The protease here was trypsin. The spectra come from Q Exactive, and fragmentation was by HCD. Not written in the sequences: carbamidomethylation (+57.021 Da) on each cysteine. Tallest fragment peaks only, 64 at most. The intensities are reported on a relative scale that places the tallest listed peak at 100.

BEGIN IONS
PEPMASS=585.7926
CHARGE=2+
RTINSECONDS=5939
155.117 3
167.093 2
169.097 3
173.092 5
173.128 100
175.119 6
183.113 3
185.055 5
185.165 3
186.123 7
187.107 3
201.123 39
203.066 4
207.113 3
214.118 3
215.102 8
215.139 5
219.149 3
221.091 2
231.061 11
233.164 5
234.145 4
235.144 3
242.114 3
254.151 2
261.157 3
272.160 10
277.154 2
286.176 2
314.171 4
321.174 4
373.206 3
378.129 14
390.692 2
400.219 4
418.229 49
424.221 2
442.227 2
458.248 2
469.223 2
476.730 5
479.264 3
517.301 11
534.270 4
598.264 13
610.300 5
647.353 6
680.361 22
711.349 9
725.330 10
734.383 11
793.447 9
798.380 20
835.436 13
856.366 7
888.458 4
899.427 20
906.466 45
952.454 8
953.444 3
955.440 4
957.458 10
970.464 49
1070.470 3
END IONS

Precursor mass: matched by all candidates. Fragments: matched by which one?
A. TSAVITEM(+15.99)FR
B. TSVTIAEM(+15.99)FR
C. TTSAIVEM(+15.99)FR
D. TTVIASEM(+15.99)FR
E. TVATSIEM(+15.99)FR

E
Matching the b and y ions to the spectrum gives 3 for A, 4 for B, 3 for C, 3 for D and 10 for E.

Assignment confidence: confident
Peak identities: {"internal AT": 173.092, "a2": 173.128, "y1": 175.119, "b2-H2O": 183.113, "b2": 201.123, "b3-H2O": 254.151, "b3": 272.160, "b4": 373.206, "y6-H2O^2": 390.692, "b5-H2O": 442.227, "y3": 469.223, "y8-H2O^2": 476.730, "y4-CH4SO": 534.270, "y4": 598.264, "y5-CH4SO": 647.353, "y5": 711.349, "y6-CH4SO": 734.383, "y6": 798.380, "y7": 899.427, "y8-CH4SO": 906.466, "y8-H2O": 952.454, "y8-NH3": 953.444, "y8": 970.464}